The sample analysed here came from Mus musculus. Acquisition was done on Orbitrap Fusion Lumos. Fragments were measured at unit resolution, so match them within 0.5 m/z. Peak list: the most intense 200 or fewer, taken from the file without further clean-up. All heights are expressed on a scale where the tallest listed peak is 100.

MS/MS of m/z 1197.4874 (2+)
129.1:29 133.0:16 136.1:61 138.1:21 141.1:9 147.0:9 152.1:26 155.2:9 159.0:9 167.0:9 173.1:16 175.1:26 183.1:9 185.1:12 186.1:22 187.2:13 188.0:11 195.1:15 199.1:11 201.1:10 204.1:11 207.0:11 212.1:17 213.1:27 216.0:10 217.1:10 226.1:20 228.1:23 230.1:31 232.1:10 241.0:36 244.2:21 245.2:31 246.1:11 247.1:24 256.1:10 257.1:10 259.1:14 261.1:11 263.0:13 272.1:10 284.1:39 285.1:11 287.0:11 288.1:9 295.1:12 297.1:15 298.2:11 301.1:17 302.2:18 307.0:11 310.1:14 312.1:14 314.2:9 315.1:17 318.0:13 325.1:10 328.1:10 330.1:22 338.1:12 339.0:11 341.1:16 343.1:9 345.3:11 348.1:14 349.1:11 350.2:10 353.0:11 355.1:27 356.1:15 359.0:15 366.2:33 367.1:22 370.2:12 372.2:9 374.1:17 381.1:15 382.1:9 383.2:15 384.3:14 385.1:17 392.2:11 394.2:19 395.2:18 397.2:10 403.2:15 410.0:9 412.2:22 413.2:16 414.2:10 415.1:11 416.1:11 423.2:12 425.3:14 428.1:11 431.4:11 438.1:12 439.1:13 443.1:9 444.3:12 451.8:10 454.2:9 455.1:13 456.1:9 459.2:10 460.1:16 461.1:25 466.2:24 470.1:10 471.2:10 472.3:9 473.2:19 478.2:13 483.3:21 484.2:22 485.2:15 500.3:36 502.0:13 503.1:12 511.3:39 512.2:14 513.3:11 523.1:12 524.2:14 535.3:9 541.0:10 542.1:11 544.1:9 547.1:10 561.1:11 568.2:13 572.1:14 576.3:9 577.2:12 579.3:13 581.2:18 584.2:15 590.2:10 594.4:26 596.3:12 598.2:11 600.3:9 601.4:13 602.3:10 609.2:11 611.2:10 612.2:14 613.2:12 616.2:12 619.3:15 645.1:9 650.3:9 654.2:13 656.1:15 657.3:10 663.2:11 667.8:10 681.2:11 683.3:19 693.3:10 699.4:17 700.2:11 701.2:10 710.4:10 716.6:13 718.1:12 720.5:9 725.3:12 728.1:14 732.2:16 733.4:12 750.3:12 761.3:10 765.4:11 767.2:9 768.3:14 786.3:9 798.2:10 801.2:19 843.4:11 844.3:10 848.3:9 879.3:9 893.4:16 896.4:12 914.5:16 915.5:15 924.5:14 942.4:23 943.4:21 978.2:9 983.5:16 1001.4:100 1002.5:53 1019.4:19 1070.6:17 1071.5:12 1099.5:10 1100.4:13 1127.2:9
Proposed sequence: unknown
Measured neutral mass: 2392.960 Da